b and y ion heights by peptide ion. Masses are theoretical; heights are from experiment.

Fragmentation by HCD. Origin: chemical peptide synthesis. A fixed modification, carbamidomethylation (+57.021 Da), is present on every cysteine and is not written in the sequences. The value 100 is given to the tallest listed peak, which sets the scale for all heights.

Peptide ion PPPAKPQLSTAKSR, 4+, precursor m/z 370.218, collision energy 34
175.119	66	y1
195.113	18	b2
231.145	8	y4++
262.151	57	y2
325.185	15	y6++
390.246	51	y3
428.586	79	y12+++
445.756	10	y8++
460.937	13	y13+++
461.283	62	y4
494.283	100	y9++
558.330	38	y10++
562.331	46	y5
593.849	22	y11++
642.375	31	y12++
649.363	99	y6
762.447	50	y7
890.505	17	y8
987.558	96	y9

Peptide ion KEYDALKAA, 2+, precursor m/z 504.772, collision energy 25
161.092	44	y2
258.145	5	b2
289.187	25	y3
402.271	7	y4
421.208	7	b3
424.729	11	b7++
460.248	100	b8++
473.308	14	y5
536.235	19	b4
588.335	8	y6
607.272	9	b5
720.356	96	b6
751.398	42	y7
848.451	60	b7
880.441	51	y8

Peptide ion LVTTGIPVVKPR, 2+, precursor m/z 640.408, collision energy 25
175.119	28	y1
213.160	15	b2
272.172	10	y2
314.207	5	b3
348.232	8	y6++
400.267	4	y3
433.285	2	y8++
472.277	10	b5
483.808	9	y9++
499.335	2	y4
534.332	46	y10++
583.866	5	y11++
585.361	17	b6
695.456	100	y6
808.540	5	y7
865.562	13	y8
966.609	9	y9
1067.657	21	y10

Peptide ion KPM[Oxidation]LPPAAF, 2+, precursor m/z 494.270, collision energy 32
166.086	100	y1
237.123	26	y2
292.167	18	b5++
340.694	4	b6++
373.190	2	b3
376.212	3	b7++
405.213	2	y4
486.274	26	b4
502.266	8	y5
583.327	12	b5
751.417	57	b7
822.454	30	b8

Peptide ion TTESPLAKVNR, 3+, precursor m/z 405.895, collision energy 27
194.619	1	y3++
203.103	25	b2
258.666	3	y4++
289.162	6	y2
294.185	5	y5++
332.145	1	b3
350.727	5	y6++
388.230	20	y3
399.253	100	y7++
419.177	1	b4
442.769	69	y8++
507.291	64	y9++
516.325	22	y4
557.814	42	y10++
587.362	33	y5
629.314	1	b6
700.446	10	y6
797.499	18	y7
828.446	1	b8
884.531	6	y8

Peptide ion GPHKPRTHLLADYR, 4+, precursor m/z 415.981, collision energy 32
155.081	4	b2
175.119	8	y1
262.627	1	y4++
292.140	7	b3
304.503	5	b8+++
319.169	1	y5++
337.198	1	b6++
338.182	100	y2
342.198	5	b9+++
379.893	2	b10+++
387.722	1	b7++
403.572	1	b11+++
414.563	1	y10+++
420.235	4	b4
441.914	1	b12+++
453.209	15	y3
456.252	48	b8++
457.261	7	y11+++
496.269	1	b13+++
502.948	4	y12+++
512.794	26	b9++
517.288	1	b5
524.246	37	y4
569.336	1	b10++
604.854	1	b11++
621.341	8	y10++
637.330	15	y5
662.368	1	b12++
673.389	1	b6
685.389	2	y11++
750.414	1	y6
774.437	1	b7
887.473	1	y7
911.496	3	b8
988.521	1	y8

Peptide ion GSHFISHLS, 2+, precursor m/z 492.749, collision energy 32
106.050	5	y1
110.071	100	immonium H
145.061	4	b2
219.134	24	y2
282.120	49	b3
356.193	17	y3
383.685	53	b7++
420.722	23	y7++
429.188	31	b4
440.227	9	b8++
443.225	17	y4
464.238	5	y8++
542.272	17	b5
556.309	14	y5
629.304	31	b6
703.377	28	y6
766.363	22	b7
840.436	3	y7

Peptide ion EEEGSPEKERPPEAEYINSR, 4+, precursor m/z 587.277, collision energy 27
175.119	3	y1
188.601	1	y3++
245.143	9	y4++
259.092	7	b2
262.151	11	y2
326.674	16	y5++
376.194	97	y3
391.196	1	y6++
489.278	56	y4
573.288	2	y14+++
588.288	46	y10++
605.639	32	y15+++
634.650	11	y16+++
652.341	44	y5
653.657	83	y17+++
696.671	100	y18+++
730.860	7	y12++
739.685	11	y19+++
781.384	5	y6
783.358	2	b14++
794.908	4	y13++
847.879	6	b15++
852.421	3	y7
859.429	1	y14++
907.955	2	y15++
929.411	3	b16++